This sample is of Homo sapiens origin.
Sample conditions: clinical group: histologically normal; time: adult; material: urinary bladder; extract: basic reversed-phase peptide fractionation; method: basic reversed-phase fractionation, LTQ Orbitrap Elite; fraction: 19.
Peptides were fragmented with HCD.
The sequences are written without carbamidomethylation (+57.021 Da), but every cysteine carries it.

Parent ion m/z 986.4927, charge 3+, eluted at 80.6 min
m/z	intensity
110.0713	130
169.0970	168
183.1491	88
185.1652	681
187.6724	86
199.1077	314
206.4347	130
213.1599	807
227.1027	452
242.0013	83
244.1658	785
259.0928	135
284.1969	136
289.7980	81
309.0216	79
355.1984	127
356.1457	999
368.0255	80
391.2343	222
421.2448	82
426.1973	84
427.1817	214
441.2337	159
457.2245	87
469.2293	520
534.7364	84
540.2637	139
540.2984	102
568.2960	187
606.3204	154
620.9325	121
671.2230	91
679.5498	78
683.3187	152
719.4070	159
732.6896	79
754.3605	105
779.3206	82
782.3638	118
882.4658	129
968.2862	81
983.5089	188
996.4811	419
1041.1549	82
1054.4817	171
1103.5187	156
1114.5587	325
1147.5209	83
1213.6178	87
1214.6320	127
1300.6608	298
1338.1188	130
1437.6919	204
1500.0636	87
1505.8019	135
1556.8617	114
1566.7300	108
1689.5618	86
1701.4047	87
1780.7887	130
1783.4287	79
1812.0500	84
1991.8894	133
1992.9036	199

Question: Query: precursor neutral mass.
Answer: Take the m/z, subtract 1.00728, multiply what remains by 3, and you get 2956.456 Da.

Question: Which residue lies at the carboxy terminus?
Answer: K, that is, lysine.

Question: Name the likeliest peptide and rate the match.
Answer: VIAPEEIVDPNVDEHSVMTYLSQFPK 99%

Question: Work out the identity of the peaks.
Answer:
- y2, 244.1658
- y3, 391.2343
- y5, 606.3204
- y6, 719.4070
- y7, 882.4658
- y8, 983.5089
- y9, 1114.5587
- y10, 1213.6178
- y11, 1300.6608
- y12, 1437.6919
- y17^2, 996.4811
- y19^2, 1103.5187
- b2, 213.1599
- b3, 284.1969
- a2, 185.1652
- internal-AP, 169.0970
- internal-PE-CO, 199.1077
- internal-PE, 227.1027
- internal-EE, 259.0928
- internal-PEE, 356.1457
- internal-VDPN, 426.1973
- internal-APEE, 427.1817
- internal-PEEI, 469.2293
- internal-PEEIV, 568.2960
- internal-PEEIVD, 683.3187
- H immonium, 110.0713

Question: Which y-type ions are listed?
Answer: y2, y3, y5, y6, y7, y8, y9, y10, y11, y12, y17 and y19.